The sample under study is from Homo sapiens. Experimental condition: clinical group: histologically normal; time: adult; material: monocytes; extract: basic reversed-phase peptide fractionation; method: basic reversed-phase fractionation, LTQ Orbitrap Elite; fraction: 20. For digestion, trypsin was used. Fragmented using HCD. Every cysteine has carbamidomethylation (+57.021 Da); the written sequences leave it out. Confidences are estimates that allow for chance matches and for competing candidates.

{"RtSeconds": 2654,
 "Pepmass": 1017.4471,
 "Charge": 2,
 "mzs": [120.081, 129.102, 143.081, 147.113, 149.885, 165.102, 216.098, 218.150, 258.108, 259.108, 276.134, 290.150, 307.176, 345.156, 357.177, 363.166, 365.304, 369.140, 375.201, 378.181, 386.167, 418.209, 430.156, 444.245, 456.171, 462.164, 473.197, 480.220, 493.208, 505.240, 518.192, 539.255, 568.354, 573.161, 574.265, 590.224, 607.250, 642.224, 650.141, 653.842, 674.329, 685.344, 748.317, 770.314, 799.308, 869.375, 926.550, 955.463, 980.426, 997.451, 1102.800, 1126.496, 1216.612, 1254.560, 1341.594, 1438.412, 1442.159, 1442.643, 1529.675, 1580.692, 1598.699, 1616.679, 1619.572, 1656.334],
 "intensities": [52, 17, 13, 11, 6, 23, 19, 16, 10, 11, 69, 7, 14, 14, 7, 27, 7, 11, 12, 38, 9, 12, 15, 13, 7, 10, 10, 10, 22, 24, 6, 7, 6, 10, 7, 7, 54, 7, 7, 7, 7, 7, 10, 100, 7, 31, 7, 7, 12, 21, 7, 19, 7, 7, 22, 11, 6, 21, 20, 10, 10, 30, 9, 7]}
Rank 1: (carb)-VFQSSTSQEQVYNDCAK
Confidence in the match: 99%
PTMs: carbamylation on the N-terminus; Theoretical neutral mass: 2032.8796 Da; Bonds covered: 12 of 16; Source protein: Kinesin-1 heavy chain (KIF5B, P33176); Protein's organism: Homo sapiens; Neutral mass: 2032.880 Da; Residues the ladder does not order: S5-E9
Peak assignments:
| m/z | ion |
|---|---|
| 120.081 | F immonium |
| 129.102 | y1-H2O |
| 143.081 | b1 |
| 147.113 | y1 |
| 216.098 | QS internal |
| 218.150 | y2 |
| 258.108 | QE internal |
| 276.134 | FQ internal |
| 290.150 | b2 |
| 345.156 | FQS-H2O internal |
| 357.177 | EQV internal |
| 363.166 | FQS internal |
| 378.181 | y3 |
| 386.167 | QEQ internal |
| 418.209 | b3 |
| 473.197 | SQEQ internal |
| 493.208 | y4 |
| 505.240 | b4 |
| 574.265 | b5-H2O |
| 590.224 | y5-NH3 |
| 607.250 | y5 |
| 770.314 | y6 |
| 869.375 | y7 |
| 997.451 | y8 |
| 1616.679 | y14 |